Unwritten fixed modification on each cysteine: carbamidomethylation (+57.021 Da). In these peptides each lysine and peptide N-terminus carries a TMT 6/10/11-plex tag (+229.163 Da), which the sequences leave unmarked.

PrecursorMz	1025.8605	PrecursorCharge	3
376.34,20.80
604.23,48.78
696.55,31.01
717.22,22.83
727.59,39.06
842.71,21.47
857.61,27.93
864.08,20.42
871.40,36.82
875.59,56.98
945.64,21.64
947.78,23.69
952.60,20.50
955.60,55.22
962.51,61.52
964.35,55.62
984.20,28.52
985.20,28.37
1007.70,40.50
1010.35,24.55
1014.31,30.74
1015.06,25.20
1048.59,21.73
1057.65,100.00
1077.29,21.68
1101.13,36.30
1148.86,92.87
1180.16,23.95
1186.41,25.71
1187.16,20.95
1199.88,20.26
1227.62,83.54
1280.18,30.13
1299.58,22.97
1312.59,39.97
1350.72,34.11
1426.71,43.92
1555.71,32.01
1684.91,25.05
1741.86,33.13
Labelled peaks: 376.34 y1 +K; 604.23 y3 +NN; 717.22 y4 +L; 875.59 y6 +GT; 962.51 y7 +S; 1148.86 y8 +W; 696.55 y10²⁺ +GW; 727.59 b5; 955.60 b7 +DI; 1426.71 b11; 1555.71 b12 +E; 1684.91 b13 +E; 1741.86 b14 +G; 871.40 b14²⁺; 964.35 b15²⁺ +W; 1057.65 b16²⁺ +W; 1101.13 b17²⁺ +S; 1180.16 b19²⁺ +GT; 1350.72 b22²⁺ +LNN; 857.61 y6-H2O; 945.64 y7-NH3; 1048.59 b16-H2O²⁺; 1227.62 b20-H2O²⁺; 1299.58 a10; 842.71 b6 or b13²⁺
Candidate: VGDIIDINEEVEEGWWSGTLNNK, 99%
Calculated monoisotopic mass: 3074.5602 Da; Intensity explained: 72%; Bond coverage: 12 of 22; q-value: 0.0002; From protein: CD2-associated protein (CD2AP, Q9Y5K6); Residues: 131-153; Taxon: Homo sapiens; Residues the ladder does not order: V1-I5, D6-I7, N8-V11, G18-T19

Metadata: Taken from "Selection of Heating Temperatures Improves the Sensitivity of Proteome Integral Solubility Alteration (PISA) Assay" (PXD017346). Biological source: Homo sapiens. Recorded for this sample: material: cell line lysate. Proteolysis was carried out with trypsin. Note that the data were acquired on Orbitrap Fusion with CID fragmentation. Fragment masses are of low resolution, good to about 0.5 m/z.